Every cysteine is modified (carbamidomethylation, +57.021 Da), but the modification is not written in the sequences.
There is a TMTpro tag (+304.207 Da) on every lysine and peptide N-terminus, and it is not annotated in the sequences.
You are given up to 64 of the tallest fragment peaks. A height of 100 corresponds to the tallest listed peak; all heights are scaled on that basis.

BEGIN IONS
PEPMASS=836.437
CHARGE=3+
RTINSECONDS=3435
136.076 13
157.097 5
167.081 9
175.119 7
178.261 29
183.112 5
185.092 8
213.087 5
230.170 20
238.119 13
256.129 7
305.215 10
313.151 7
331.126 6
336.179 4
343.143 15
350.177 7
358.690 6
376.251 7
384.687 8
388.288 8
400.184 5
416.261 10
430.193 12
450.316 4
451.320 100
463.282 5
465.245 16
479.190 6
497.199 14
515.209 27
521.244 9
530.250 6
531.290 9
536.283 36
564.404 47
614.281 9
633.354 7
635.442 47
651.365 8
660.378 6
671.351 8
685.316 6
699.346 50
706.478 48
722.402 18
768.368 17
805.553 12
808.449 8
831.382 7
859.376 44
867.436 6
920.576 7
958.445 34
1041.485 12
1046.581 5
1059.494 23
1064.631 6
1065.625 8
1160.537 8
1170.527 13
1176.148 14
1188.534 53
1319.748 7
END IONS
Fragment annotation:
y1+ +K 451.320
y2+ +I 564.404
y3+ +A 635.442
y4+ +A 706.478
y5+ +V 805.553
y6+ +D 920.576
y8+ +GS 1064.631
y11+ +PSA 1319.748
y11++ 660.378
b1+ +C 465.245
b2+ +A 536.283
b3+ +Y 699.346
b4+ +C 859.376
b5+ +V 958.445
b6+ +T 1059.494
b7+ +E 1188.534
b6-H2O+ 1041.485
b7-H2O+ 1170.527
a3+ 671.351
a4+ 831.382
a7+ 1160.537
internal PS-CO 157.097
internal PS-H2O 167.081
internal PS 185.092
internal PSA-H2O 238.119
internal PSA 256.129
internal PSAG 313.151
internal AGSD 331.126
internal PSAGS 400.184
internal PSAGSD 515.209
imm Y 136.076
cleaved tag 305.215
y8+ iso1 1065.625
Ranked matches:
#1 CAYCVTEPSAGSDVAAIK	good, 90%
Modified residues: only the fixed ones
Formula: C95[13C]14H177N23[15N]4O35S2
Share of listed intensity explained: 70%
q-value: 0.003
Measured neutral mass: 2506.289 Da
Cleavage: one end was not made by the enzyme
Order taken from the database: P8-A10, G11-S12

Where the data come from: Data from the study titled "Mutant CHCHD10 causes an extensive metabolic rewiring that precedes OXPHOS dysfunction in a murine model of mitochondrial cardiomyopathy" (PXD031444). Material from Mus musculus was analysed. Sample conditions: material: heart. The digest was prepared with trypsin. Mass spectrometer Orbitrap Fusion Lumos, fragmentation HCD.